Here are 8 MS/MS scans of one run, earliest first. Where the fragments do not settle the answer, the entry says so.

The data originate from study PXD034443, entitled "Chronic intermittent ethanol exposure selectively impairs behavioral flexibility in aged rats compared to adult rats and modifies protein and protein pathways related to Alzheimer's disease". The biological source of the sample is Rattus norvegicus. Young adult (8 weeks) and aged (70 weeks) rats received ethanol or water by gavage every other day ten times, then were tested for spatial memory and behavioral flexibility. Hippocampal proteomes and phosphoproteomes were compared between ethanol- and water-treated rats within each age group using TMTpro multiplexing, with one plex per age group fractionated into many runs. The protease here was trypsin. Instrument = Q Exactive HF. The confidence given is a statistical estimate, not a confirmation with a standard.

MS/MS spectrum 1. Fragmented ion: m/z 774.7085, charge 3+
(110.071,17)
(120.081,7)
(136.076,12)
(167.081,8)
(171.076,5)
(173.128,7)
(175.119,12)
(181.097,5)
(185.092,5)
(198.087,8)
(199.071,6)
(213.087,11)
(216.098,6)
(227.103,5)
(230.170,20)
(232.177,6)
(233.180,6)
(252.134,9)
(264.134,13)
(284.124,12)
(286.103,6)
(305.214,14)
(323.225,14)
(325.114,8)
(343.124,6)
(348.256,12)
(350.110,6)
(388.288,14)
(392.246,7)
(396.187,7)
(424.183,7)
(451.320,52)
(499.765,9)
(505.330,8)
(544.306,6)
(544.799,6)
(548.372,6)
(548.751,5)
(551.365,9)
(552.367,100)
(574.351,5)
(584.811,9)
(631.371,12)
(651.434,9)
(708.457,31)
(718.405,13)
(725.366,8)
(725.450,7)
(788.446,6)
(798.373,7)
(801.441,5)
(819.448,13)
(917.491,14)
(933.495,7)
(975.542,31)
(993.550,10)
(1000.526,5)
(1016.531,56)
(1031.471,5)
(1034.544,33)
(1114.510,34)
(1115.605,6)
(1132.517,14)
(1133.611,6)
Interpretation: [TMTpro]-SLS[Phospho]GSTNTVS[Phospho]SEGVTK[TMTpro]
Probability: 50%
Could also be: [TMTpro]-SLS[Phospho]GSTNTVSS[Phospho]EGVTK[TMTpro], 35%
From protein: Syntaxin binding protein 5L (Stxbp5l, D3ZU84)
Location: 588-603
Neutral mass: 2321.104 Da
Peak assignments for the first candidate:
451.320 → y1
552.367 → y2
651.434 → y3
708.457 → y4
392.246 → b1
505.330 → b2
1031.471 → b7
1132.517 → b8
993.550 → y7-H3PO4
574.351 → b3-H3PO4
631.371 → b4-H3PO4
718.405 → b5-H3PO4
798.373 → b5-H2O
819.448 → b6-H3PO4
933.495 → b7-H3PO4
1034.544 → b8-H3PO4
1114.510 → b8-H2O
1133.611 → b9-H3PO4
198.087 → internal TN-H2O
216.098 → internal TN
305.214 → tag ion

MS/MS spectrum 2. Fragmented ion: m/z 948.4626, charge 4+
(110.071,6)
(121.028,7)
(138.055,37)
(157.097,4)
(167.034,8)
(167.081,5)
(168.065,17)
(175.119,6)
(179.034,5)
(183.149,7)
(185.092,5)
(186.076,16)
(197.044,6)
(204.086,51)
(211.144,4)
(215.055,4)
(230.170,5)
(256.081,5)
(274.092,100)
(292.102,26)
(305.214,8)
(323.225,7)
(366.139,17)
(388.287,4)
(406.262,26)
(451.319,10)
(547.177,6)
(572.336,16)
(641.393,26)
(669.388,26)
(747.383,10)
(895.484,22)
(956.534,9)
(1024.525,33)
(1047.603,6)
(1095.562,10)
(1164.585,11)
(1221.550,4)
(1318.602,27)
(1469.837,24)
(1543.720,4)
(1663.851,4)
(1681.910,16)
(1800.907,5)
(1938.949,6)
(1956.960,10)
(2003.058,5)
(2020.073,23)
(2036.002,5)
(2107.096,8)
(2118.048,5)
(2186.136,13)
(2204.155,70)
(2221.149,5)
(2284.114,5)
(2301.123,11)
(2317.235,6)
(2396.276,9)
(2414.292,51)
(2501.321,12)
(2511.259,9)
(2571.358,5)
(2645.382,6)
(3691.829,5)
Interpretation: [TMTpro]-TPS[Phospho]PPEEAS[Phospho]PLPSPTASPNHTLAPASPAPVRPR
Probability: 75%
Could also be: [TMTpro]-TPS[Phospho]PPEEASPLPS[Phospho]PTASPNHTLAPASPAPVRPR, 10%; none of these, 15%
Neutral mass: 3789.821 Da
Peak assignments for the first candidate:
175.119 → y1
1047.603 → y10
1469.837 → y14
406.262 → b1
2020.073 → y20-NH3
2107.096 → y21-NH3
2204.155 → y22-NH3
2317.235 → y23-NH3
2414.292 → y24-NH3
2571.358 → y26-H3PO4
572.336 → b3-H3PO4
669.388 → b4-H3PO4
895.484 → b6-H3PO4
1024.525 → b7-H3PO4
1095.562 → b8-H3PO4
110.071 → imm H
305.214 → tag ion

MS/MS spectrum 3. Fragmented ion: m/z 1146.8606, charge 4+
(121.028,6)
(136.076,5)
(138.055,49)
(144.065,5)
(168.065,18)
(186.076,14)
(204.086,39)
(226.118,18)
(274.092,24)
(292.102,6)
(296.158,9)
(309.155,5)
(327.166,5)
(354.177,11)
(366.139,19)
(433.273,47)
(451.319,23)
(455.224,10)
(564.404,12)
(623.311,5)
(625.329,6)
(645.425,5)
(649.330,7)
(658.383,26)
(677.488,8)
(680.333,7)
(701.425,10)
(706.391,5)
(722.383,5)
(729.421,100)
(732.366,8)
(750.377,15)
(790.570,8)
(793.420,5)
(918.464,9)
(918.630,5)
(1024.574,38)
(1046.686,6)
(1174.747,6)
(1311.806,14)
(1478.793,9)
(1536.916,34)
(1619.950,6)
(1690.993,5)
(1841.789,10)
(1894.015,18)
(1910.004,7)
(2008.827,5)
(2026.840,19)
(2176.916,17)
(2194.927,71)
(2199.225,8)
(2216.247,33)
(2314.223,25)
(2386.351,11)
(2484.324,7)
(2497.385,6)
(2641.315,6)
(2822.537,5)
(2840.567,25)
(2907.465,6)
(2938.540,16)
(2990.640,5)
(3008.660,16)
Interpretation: [TMTpro]-QPQAPPTPQQTPAPQTQGLPTQAQAT[Phospho]PQHQQQLLLK[TMTpro]
Probability: 98%
Could also be: nothing close
Chemical formula: C186[13C]14H326N53[15N]4O63P
Intensity explained: 57%
Neutral mass: 4583.413 Da
Peak assignments:
451.319 → y1
564.404 → y2
677.488 → y3
790.570 → y4
918.630 → y5
1046.686 → y6
1174.747 → y7
1311.806 → y8
1536.916 → y10
2314.223 → y17
2484.324 → y19
2938.540 → y23
433.273 → b1
658.383 → b3
729.421 → b4
1024.574 → b7
1478.793 → b11
1619.950 → y11-H3PO4
1690.993 → y12-H3PO4
2216.247 → y17-H3PO4
2386.351 → y19-H3PO4
2840.567 → y23-H3PO4
3008.660 → y25-H3PO4
701.425 → a4
226.118 → internal PQ
296.158 → internal PPT
309.155 → internal TPQ-H2O
327.166 → internal TPQ
354.177 → internal PQQ
455.224 → internal TPQQ
623.311 → internal PQQTPA
625.329 → internal PQTQGL
649.330 → internal PPTPQQ

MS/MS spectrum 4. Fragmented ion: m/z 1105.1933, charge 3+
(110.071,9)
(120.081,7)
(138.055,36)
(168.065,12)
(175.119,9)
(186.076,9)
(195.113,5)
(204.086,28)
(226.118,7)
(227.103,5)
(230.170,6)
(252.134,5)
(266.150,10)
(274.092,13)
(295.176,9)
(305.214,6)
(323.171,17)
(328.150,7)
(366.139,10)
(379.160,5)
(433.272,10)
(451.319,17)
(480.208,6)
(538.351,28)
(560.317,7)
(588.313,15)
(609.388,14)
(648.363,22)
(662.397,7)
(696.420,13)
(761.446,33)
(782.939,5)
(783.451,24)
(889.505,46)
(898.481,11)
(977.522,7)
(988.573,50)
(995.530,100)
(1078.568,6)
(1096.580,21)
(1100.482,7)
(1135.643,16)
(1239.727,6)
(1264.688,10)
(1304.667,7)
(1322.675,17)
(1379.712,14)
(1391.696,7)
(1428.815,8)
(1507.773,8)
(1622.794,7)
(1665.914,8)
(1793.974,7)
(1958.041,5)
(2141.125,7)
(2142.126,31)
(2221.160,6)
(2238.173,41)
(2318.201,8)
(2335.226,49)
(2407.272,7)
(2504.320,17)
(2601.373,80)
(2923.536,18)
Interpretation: [TMTpro]-QSQIQVFEDGADTTS[Phospho]PETPDSSASK[TMTpro]
Probability: 95%
Could also be: nothing close
Chemical formula: C124[13C]14H220N31[15N]4O56P
Intensity explained: 49%
Neutral mass: 3312.558 Da
Peak assignments:
451.319 → y1
538.351 → y2
609.388 → y3
696.420 → y4
783.451 → y5
898.481 → y6
995.530 → y7
1096.580 → y8
1322.675 → y10
433.272 → b1
648.363 → b3
761.446 → b4
889.505 → b5
988.573 → b6
1135.643 → b7
1264.688 → b8
1379.712 → b9
1507.773 → b11
1622.794 → b12
977.522 → y7-H2O
1078.568 → y8-H2O
1304.667 → y10-H2O
1391.696 → y11-H3PO4
227.103 → internal PE
328.150 → internal PET
120.081 → imm F
305.214 → tag ion

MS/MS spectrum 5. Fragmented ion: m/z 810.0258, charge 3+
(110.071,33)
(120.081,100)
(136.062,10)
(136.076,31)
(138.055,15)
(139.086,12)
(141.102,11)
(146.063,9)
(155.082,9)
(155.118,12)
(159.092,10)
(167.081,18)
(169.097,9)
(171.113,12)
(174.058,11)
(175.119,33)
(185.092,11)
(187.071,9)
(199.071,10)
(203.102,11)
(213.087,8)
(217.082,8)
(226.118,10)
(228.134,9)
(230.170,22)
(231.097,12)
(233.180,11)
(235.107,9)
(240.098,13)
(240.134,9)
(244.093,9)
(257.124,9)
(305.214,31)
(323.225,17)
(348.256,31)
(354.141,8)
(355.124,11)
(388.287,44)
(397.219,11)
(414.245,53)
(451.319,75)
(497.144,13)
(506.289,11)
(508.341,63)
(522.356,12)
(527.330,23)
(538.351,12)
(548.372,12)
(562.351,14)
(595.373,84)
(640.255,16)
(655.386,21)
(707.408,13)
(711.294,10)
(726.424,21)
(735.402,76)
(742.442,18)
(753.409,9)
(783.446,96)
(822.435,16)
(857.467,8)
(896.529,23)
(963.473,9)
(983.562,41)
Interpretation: [Acetyl]-MEK[TMTpro]SS[Phospho]S[Phospho]C[Carbamidomethyl]ESLGAQLPAAR
Probability: 85%
Could also be: none of these, 15%
Chemical formula: C87[13C]7H161N25[15N]2O39P2S2
Intensity explained: 35%
From protein: Phosphatidylinositol-3,5-bisphosphate 3-phosphatase MTMR2 (Mtmr2, A6JN73)
Location: 1-18
Neutral mass: 2427.056 Da
Peak assignments:
175.119 → y1
414.245 → y4
527.330 → y5
655.386 → y6
726.424 → y7
783.446 → y8
896.529 → y9
983.562 → y10
174.058 → b1
735.402 → b3
822.435 → b4
397.219 → y4-NH3
146.063 → a1
707.408 → a3
240.134 → internal PAA
257.124 → internal GAQ
305.214 → tag ion

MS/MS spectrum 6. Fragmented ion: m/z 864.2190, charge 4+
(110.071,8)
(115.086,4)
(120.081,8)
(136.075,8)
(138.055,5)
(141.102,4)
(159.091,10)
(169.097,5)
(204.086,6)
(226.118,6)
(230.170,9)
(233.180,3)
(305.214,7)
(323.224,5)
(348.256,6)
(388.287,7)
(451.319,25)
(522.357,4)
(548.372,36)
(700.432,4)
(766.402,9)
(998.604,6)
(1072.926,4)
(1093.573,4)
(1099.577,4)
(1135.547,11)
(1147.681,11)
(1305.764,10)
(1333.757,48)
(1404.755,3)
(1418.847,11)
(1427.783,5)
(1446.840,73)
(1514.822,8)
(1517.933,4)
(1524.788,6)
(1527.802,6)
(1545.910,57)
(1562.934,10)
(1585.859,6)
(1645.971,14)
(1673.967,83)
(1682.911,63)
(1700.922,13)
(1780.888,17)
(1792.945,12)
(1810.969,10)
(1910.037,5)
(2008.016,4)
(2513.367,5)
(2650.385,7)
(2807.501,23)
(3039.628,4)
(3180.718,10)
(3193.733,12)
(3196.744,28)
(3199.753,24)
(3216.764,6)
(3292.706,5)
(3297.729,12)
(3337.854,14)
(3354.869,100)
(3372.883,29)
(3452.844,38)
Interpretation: [TMTpro]-LIRPEYAWIVQPASGAVSDRPGAS[Phospho]PK[TMTpro]
Probability: 85%
Could also be: none of these, 15%
Chemical formula: C141[13C]14H248N37[15N]4O45P
Intensity explained: 53%
From protein: Nucleoporin 160 (Nup160, D3ZBL6)
Location: 1104-1129
Neutral mass: 3452.847 Da
Peak assignments:
451.319 → y1
548.372 → y2
1780.888 → y15
2008.016 → y17
1147.681 → b7
1333.757 → b8
1446.840 → b9
1545.910 → b10
1673.967 → b11
998.604 → y7-H3PO4
1427.783 → y12-H3PO4
1514.822 → y13-H3PO4
1585.859 → y14-H3PO4
1682.911 → y15-H3PO4
1810.969 → y16-H3PO4
1910.037 → y17-H3PO4
1404.755 → b24-H3PO4++
1305.764 → a8
1418.847 → a9
1645.971 → a11
141.102 → internal PA-CO
169.097 → internal PA
226.118 → internal QP
136.075 → imm Y
159.091 → imm W
305.214 → tag ion

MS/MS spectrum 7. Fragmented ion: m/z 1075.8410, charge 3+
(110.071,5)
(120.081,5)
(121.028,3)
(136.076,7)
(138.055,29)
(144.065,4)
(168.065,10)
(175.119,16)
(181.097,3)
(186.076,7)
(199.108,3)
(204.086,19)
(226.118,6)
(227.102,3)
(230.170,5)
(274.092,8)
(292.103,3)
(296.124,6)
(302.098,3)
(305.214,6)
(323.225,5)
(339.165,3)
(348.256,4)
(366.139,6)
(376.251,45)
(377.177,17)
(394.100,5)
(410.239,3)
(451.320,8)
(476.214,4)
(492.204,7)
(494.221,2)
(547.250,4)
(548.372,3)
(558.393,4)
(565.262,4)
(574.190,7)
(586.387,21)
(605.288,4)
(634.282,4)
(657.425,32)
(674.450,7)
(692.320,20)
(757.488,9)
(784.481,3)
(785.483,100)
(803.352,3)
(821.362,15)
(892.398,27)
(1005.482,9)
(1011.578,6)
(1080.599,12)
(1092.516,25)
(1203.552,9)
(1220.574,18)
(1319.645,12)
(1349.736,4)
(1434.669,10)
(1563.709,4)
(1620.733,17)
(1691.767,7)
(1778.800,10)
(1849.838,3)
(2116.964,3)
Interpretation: [TMTpro]-APLAQPES[Phospho]PTASAGEDVQSLAESLDSDR
Probability: 95%
Could also be: nothing close
Chemical formula: C125[13C]7H215N34[15N]2O55P
Intensity explained: 75%
From protein: ubiquitinyl hydrolase 1 (Otud7a, A0ABK0LYK0)
Location: 461-488
Neutral mass: 3224.501 Da
Peak assignments:
175.119 → y1
377.177 → y3
492.204 → y4
605.288 → y5
692.320 → y6
821.362 → y7
892.398 → y8
1005.482 → y9
1092.516 → y10
1220.574 → y11
1319.645 → y12
1434.669 → y13
1563.709 → y14
1620.733 → y15
1691.767 → y16
1778.800 → y17
1849.838 → y18
376.251 → b1
586.387 → b3
657.425 → b4
785.483 → b5
1011.578 → b7
803.352 → y7-H2O
1203.552 → y11-NH3
1080.599 → b8-H3PO4
1349.736 → b11-H3PO4
2116.964 → b18-NH3
348.256 → a1
558.393 → a3
757.488 → a5
181.097 → internal PT-H2O
199.108 → internal PT
226.118 → internal QP
227.102 → internal PE
302.098 → internal GED
394.100 → internal PES[Phospho]
410.239 → internal PLAQ
305.214 → tag ion

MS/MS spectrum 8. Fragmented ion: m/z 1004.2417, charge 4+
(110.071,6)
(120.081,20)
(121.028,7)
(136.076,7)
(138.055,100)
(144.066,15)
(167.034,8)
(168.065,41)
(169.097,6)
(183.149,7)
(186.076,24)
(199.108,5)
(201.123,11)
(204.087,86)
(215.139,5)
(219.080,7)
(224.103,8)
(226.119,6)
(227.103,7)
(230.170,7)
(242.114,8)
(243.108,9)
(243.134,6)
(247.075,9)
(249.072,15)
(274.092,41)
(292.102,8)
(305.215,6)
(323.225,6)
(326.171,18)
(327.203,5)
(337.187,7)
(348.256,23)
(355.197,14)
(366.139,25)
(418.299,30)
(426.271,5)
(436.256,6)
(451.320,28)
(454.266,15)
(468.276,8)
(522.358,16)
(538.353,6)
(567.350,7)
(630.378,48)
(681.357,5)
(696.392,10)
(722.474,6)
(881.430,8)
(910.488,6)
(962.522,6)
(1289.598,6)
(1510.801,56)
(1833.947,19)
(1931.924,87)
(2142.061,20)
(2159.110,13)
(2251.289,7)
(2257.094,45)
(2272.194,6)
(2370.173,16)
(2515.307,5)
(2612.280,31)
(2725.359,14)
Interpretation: [TMTpro]-LPDPC[Carbamidomethyl]GLLRDS[Phospho]PPEPLDINQLPGSIVLEVDMDD
Probability: 90%
Could also be: nothing close
Chemical formula: C165[13C]7H279N40[15N]2O61PS2
Intensity explained: 43%
From protein: RIKEN cDNA B630019K06 gene (Fbxl17l1, A0ABK0LW38)
Location: 300-332
Neutral mass: 4012.938 Da
Peak assignments:
249.072 → y2
1289.598 → y12
418.299 → b1
630.378 → b3
1931.924 → b14
2142.061 → b16
2257.094 → b17
2370.173 → b18
2612.280 → b20
2725.359 → b21
1510.801 → b11-H3PO4
1833.947 → b14-H3PO4
2159.110 → b17-H3PO4
2272.194 → b18-H3PO4
224.103 → internal PGS-H2O
242.114 → internal PGS
326.171 → internal PLD
355.197 → internal LPGS
454.266 → internal PGSIV
567.350 → internal PGSIVL
681.357 → internal PLDINQ
305.215 → tag ion